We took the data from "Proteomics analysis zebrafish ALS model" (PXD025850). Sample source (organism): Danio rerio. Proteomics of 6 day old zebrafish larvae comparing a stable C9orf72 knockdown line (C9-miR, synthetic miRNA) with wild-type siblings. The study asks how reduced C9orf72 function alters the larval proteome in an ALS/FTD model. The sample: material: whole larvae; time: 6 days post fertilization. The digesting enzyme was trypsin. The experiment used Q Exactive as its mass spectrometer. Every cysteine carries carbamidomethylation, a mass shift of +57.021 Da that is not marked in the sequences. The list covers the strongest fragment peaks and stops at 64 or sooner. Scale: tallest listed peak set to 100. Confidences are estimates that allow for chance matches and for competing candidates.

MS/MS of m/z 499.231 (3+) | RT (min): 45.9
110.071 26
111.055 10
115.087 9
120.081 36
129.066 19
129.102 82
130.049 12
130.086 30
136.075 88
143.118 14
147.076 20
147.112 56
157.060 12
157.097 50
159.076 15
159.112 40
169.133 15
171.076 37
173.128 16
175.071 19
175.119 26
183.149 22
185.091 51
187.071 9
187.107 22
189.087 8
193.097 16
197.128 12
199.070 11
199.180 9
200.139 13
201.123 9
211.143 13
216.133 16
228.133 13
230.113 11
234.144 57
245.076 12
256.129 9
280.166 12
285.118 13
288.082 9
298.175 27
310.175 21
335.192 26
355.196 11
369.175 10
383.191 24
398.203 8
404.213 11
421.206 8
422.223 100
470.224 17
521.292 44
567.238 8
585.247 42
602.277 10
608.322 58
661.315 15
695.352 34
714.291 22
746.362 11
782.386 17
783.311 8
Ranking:
  SPLGDDESSSVSTSK (prob. 0.98)
Mods: none
Chemical formula: C59H98N16O29
Calculated monoisotopic mass: 1494.6686 Da
Intensity explained: 67%
Cleavages seen: 13 of 14
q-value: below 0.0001
Observed mass: 1494.671 Da
Order taken from the database: S1-P2
Peak annotations: y1-H2O 129.102; y1-NH3 130.086; internal-SS-CO 147.076; y1 147.112; internal-SS-H2O 157.060; a2 157.097; internal-SV-CO 159.112; internal-ST-H2O 171.076; internal-SS 175.071; internal-PL-CO 183.149; b2 185.091; internal-SV 187.107; internal-ST 189.087; internal-PL 211.143; y2-H2O 216.133; y2 234.144; internal-DE 245.076; b3-H2O 280.166; internal-GDD 288.082; b3 298.175; y3 335.192; b4 355.196; internal-PLGD 383.191; y4-H2O 404.213; y4 422.223; b5 470.224; y5 521.292; b6-H2O 567.238; b6 585.247; y6 608.322; y7 695.352; b7 714.291; y8 782.386; b8-H2O 783.311